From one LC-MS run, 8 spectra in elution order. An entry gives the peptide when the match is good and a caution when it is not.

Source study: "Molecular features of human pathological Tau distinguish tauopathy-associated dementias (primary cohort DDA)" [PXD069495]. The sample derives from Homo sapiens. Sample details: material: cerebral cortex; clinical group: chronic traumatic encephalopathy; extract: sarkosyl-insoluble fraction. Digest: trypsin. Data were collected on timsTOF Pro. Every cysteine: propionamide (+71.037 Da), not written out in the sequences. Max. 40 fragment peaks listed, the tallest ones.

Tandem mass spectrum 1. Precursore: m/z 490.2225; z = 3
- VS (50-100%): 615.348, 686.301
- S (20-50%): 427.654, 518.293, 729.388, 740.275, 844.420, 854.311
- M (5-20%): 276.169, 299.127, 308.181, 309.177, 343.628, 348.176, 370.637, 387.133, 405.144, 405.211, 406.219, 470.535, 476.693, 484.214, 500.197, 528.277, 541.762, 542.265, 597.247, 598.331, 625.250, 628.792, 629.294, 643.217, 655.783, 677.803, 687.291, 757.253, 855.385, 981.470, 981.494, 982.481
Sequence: PDCTHDNPLETR
Confidence: high
Other contenders: nothing close
Formula: C59H93N19O23S
Matched intensity: 76%
Backbone bonds with an ion: 10 of 11
Protein match: Sodium/potassium-transporting ATPase subunit alpha-3 (ATP1A3, P13637)
Observed mass: 1467.646 Da
Peaks accounted for: 276.169 (y2); 308.181 (y5^2); 370.637 (b6^2); 387.133 (b3); 405.211 (y3); 427.654 (b7^2); 484.214 (parent-H2O^3); 518.293 (y4); 541.762 (y9^2); 542.265 (y9^2 M+1); 597.247 (b10^2); 598.331 (y5-NH3); 615.348 (y5); 625.250 (b5); 628.792 (y10^2); 629.294 (y10^2 M+1); 686.301 (y11^2); 729.388 (y6); 740.275 (b6); 844.420 (y7); 854.311 (b7); 981.470 (y8); 982.481 (y8 M+1)

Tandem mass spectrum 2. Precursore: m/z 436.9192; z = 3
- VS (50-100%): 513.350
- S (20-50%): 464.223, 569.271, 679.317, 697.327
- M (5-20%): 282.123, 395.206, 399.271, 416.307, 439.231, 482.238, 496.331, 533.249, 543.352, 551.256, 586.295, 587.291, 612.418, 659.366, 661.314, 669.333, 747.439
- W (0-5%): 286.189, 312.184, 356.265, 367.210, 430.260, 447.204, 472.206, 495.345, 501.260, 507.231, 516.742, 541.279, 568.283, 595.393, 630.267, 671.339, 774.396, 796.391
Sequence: QGNLS(-18.01)SQVPLKR
Confidence: very low
Other contenders: QGNLSS(-18.01)QVPLKR (very low)
The peaks do not settle the modification site.
Observed mass: 1307.736 Da
Peaks accounted for (best match): 282.123 (b3-H2O); 286.189 (y2-NH3); 395.206 (b4-H2O); 399.271 (y3-NH3); 464.223 (b5-H2O); 482.238 (b5); 496.331 (y4-NH3); 513.350 (y4); 551.256 (b6-H2O); 569.271 (b6); 595.393 (y5-NH3); 612.418 (y5); 669.333 (a7); 679.317 (b7-H2O); 697.327 (b7); 796.391 (b8)

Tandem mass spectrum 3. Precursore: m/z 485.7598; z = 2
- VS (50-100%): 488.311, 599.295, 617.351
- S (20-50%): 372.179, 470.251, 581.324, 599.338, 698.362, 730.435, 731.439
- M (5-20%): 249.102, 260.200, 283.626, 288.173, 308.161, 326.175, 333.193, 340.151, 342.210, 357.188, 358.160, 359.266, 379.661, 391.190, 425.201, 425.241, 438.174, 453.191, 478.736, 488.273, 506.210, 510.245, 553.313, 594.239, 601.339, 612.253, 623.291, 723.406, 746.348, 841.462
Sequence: EE(-18.01)LEEVIK
Confidence: low
Other contenders: E(-18.01)ELEEVIK (low)
The peaks do not settle the modification site.
Protein match: Proteasome subunit alpha type-5 (PSMA5, P28066)
Observed mass: 969.505 Da
Peaks accounted for (best match): 260.200 (y2); 326.175 (a3); 340.151 (internal EEV-H2O); 358.160 (internal EEV); 359.266 (y3); 372.179 (internal LEE); 488.311 (y4); 594.239 (b5-H2O); 599.338 (y5-H2O); 612.253 (b5); 617.351 (y5); 730.435 (y6); 841.462 (y7)

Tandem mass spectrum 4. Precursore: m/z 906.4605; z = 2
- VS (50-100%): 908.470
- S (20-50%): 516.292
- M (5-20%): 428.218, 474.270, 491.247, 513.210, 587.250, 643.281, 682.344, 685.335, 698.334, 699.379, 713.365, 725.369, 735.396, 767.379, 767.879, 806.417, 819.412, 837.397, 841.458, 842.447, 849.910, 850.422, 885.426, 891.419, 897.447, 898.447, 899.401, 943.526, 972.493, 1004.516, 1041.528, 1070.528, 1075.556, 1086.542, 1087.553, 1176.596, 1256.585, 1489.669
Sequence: IPIMDTGENPEVPFPR
Confidence: low
Other contenders: nothing close
Observed mass: 1810.906 Da
Peaks accounted for: 516.292 (y4); 841.458 (y7); 849.910 (y15^2); 897.447 (parent-H2O^2)

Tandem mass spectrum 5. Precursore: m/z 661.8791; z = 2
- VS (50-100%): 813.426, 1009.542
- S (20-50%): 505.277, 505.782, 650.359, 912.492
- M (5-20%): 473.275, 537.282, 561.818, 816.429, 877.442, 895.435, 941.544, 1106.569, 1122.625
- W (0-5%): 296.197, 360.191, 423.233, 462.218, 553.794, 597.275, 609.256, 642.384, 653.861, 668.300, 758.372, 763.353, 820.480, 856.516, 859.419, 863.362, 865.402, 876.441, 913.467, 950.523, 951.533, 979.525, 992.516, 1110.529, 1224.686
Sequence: VTLPVYLNFTR
Confidence: high
Other contenders: nothing close
Formula: C63H99N15O16
Matched intensity: 77%
Backbone bonds with an ion: 7 of 10
Protein match: Cytoplasmic dynein 1 heavy chain 1 (DYNC1H1, Q14204)
Observed mass: 1321.744 Da
Peaks accounted for: 296.197 (b3-H2O); 360.191 (internal PVY); 423.233 (y3); 473.275 (internal LPVY); 505.277 (y8^2); 505.782 (y8^2 M+1); 537.282 (y4); 561.818 (y9^2); 650.359 (y5); 813.426 (y6); 912.492 (y7); 992.516 (y8-NH3); 1009.542 (y8); 1122.625 (y9)

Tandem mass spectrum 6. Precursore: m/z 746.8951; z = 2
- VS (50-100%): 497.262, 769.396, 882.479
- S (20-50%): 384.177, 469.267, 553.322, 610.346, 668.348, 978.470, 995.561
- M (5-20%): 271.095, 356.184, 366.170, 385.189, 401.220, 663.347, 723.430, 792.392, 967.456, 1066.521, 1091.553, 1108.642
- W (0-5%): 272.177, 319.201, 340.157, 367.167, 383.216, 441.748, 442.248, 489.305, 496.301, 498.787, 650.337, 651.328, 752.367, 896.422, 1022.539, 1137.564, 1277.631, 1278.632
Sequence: TLWIWECGITAK via the M+1 peak
Confidence: fairly high
Other contenders: nothing close
Formula: C70H106N16O18S
Matched intensity: 13%
Backbone bonds with an ion: 7 of 11
Protein match: Ribonuclease inhibitor (RNH1, P13489)
Observed mass: 1491.776 Da (M+1 peak)
Peaks accounted for: 319.201 (y3); 401.220 (b3); 489.305 (y5); 663.347 (y6); 792.392 (y7); 978.470 (y8); 1091.553 (y9); 1277.631 (y10); 1278.632 (y10 M+1)

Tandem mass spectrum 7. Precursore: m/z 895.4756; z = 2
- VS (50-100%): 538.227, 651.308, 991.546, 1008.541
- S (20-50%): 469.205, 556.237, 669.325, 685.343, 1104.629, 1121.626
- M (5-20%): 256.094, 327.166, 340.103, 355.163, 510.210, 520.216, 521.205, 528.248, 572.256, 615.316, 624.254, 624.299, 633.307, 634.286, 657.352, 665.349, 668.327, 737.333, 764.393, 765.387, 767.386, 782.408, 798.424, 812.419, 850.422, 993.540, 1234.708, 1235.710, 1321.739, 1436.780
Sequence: unidentified
Observed mass: 1788.937 Da

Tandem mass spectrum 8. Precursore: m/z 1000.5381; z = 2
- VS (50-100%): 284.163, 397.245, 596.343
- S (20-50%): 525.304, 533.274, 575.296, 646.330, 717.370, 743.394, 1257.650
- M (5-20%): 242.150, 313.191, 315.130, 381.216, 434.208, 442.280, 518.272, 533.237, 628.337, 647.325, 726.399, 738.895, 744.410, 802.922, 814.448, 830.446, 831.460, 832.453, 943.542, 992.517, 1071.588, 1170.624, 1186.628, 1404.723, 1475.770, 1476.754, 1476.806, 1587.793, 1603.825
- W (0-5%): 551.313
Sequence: (+27.99)-IAALQAFADQLIAAGHYAK
Confidence: fairly high
Other contenders: nothing close
Formula: C92H142N24O26
Matched intensity: 74%
Backbone bonds with an ion: 14 of 18
Protein match: Spectrin alpha chain, non-erythrocytic 1 (SPTAN1, Q13813)
Observed mass: 1999.062 Da
Peaks accounted for: 242.150 (internal LQ); 284.163 (b3); 315.130 (internal ADQ); 381.216 (y3); 397.245 (b4); 518.272 (y4); 525.304 (b5); 575.296 (y5); 596.343 (b6); 646.330 (y6); 717.370 (y7); 814.448 (b8); 830.446 (y8); 943.542 (y9); 1071.588 (y10); 1170.624 (b11); 1186.628 (y11); 1257.650 (y12); 1404.723 (y13); 1475.770 (y14); 1603.825 (y15)